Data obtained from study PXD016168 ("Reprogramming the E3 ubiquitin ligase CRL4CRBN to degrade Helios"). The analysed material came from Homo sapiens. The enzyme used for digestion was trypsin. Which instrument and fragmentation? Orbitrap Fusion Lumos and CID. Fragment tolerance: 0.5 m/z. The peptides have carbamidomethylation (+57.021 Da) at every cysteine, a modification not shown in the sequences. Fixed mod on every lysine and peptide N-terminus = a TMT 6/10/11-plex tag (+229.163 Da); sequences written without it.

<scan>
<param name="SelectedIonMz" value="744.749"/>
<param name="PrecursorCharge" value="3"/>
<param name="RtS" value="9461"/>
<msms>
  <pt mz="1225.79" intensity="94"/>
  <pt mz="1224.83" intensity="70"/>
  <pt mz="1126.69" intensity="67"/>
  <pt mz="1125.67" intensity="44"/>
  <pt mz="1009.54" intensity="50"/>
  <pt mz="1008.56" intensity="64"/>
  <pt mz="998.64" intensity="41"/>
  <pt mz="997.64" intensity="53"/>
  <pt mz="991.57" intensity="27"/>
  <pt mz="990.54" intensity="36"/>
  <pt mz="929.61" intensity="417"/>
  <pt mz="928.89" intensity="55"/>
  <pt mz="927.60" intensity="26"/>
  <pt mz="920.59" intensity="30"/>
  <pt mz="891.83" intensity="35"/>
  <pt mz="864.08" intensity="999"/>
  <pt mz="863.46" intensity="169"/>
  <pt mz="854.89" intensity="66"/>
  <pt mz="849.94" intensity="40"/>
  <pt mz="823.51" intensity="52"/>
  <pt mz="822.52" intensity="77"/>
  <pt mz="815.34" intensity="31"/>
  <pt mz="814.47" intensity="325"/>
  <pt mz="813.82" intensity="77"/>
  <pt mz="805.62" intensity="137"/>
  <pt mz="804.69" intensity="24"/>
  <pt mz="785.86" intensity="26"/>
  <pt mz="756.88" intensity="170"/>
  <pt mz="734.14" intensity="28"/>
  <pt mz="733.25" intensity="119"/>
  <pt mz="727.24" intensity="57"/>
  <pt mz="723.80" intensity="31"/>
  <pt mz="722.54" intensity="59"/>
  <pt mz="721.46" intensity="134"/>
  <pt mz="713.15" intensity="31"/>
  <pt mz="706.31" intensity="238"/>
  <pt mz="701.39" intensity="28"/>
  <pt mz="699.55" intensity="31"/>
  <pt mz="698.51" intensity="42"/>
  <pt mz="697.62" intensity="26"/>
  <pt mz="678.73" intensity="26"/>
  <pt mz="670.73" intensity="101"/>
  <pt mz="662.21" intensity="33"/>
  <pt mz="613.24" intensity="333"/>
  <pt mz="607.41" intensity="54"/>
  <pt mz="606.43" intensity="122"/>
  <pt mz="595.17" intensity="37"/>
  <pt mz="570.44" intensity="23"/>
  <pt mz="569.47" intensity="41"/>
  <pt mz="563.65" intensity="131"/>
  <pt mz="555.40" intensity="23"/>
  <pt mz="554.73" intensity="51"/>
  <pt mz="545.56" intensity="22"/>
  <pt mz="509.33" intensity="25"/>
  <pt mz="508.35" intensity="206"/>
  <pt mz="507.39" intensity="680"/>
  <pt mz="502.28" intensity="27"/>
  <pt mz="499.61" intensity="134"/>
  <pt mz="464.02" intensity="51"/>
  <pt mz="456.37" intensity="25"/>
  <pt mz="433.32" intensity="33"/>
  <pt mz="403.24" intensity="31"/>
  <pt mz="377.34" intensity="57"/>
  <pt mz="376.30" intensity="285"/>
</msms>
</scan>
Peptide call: LLLENNAQVDATDVMK
Certainty: very strong
Close rivals: nothing close
Modifications: only the fixed ones | Chemical formula: C91[13C]8H168N22[15N]2O31S | Calculated mass: 2231.2237 Da | Organism: Homo sapiens | Measured neutral mass: 2231.225 Da | Order taken from the database: L1-L2, N5-A7
Ions assigned: 376.30 y1+ +K, 507.39 y2+ +M, 606.43 y3+ +V, 721.46 y4+ +D, 822.52 y5+ +T, 1008.56 y7+ +DA, 456.37 b2+ +LL, 569.47 b3+ +L, 698.51 b4+ +E, 997.64 b7+ +NNA, 499.61 b7++, 1125.67 b8+ +Q, 563.65 b8++, 1224.83 b9+ +V, 613.24 b9++, 670.73 b10++ +D, 706.31 b11++ +A, 756.88 b12++ +T, 863.46 b14++ +DV, 990.54 y7-H2O+, 377.34 y1+ iso1, 508.35 y2+ iso1, 607.41 y3+ iso1, 722.54 y4+ iso1, 823.51 y5+ iso1, 998.64 b7+ iso1, 1009.54 y7+ iso1